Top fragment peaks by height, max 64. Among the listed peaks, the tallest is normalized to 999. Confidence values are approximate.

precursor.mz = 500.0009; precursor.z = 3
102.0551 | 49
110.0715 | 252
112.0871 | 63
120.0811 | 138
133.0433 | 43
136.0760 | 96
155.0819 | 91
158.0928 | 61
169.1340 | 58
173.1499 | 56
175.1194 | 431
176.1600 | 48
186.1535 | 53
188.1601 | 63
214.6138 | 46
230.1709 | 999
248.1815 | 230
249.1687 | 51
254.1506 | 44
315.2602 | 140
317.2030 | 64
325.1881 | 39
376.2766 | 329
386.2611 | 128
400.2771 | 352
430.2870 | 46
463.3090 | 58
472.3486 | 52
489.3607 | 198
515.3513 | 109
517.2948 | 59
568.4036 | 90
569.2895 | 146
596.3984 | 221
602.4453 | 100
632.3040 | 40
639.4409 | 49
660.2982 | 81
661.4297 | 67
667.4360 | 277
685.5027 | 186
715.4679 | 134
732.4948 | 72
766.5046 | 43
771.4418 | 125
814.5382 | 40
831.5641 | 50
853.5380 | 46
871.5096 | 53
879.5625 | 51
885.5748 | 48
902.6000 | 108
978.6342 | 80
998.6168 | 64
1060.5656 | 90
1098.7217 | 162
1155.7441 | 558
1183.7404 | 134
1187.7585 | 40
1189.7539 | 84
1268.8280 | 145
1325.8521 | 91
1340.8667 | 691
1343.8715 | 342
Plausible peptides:
  (+229.16)-LGPVAVSIK(+229.16)R (0.99)
Elemental formula: C63[13C]8H126N16[15N]2O16 | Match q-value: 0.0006 | Measured neutral mass: 1496.981 Da | Order not fixed by the main ion series: P3-V4, I8-K9
Peak assignments:
102.0551 | 49 [?]
110.0715 | 252 [?]
112.0871 | 63 [immonium R-NH3]
120.0811 | 138 [?]
133.0433 | 43 [?]
136.0760 | 96 [?]
155.0819 | 91 [?]
158.0928 | 61 [y1-NH3]
169.1340 | 58 [?]
173.1499 | 56 [?]
175.1194 | 431 [y1]
176.1600 | 48 [?]
186.1535 | 53 [?]
188.1601 | 63 [?]
214.6138 | 46 [?]
230.1709 | 999 [cleaved tag]
248.1815 | 230 [?]
249.1687 | 51 [?]
254.1506 | 44 [internal GPV]
315.2602 | 140 [a1]
317.2030 | 64 [?]
325.1881 | 39 [internal GPVA]
376.2766 | 329 [?]
386.2611 | 128 [?]
400.2771 | 352 [b2]
430.2870 | 46 [?]
463.3090 | 58 [?]
472.3486 | 52 [?]
489.3607 | 198 [?]
515.3513 | 109 [y2-NH3]
517.2948 | 59 [?]
568.4036 | 90 [a4]
569.2895 | 146 [?]
596.3984 | 221 [b4]
602.4453 | 100 [?]
632.3040 | 40 [?]
639.4409 | 49 [a5]
660.2982 | 81 [?]
661.4297 | 67 [?]
667.4360 | 277 [b5]
685.5027 | 186 [?]
715.4679 | 134 [y4-NH3]
732.4948 | 72 [y4]
766.5046 | 43 [b6]
771.4418 | 125 [?]
814.5382 | 40 [y5-NH3]
831.5641 | 50 [y5]
853.5380 | 46 [b7]
871.5096 | 53 [?]
879.5625 | 51 [?]
885.5748 | 48 [y6-NH3]
902.6000 | 108 [y6]
978.6342 | 80 [?]
998.6168 | 64 [?]
1060.5656 | 90 [?]
1098.7217 | 162 [y8]
1155.7441 | 558 [y9]
1183.7404 | 134 [?]
1187.7585 | 40 [?]
1189.7539 | 84 [?]
1268.8280 | 145 [?]
1325.8521 | 91 [?]
1340.8667 | 691 [?]
1343.8715 | 342 [?]

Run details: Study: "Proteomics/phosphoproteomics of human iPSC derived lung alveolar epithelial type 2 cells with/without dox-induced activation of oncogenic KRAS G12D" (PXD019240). The analysed material came from Homo sapiens. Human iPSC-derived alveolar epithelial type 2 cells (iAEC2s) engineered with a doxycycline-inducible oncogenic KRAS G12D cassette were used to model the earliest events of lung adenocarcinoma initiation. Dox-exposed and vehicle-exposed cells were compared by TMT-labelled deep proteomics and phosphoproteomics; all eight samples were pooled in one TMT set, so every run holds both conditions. Conditions of this sample: strain: iPSC line with NKX2-1 GFP and SFTPC tdTomato reporters; material: iPSC-derived alveolar epithelial type 2 cells; genotype: doxycycline-inducible KRAS G12D in AAVS1; extract: whole proteome; tmt mix: doxycycline vs vehicle. Peptides were generated by digestion with trypsin. Tandem mass spectra were obtained on Q Exactive HF-X. Charge deconvolution was applied to those fragments whose charge was readable.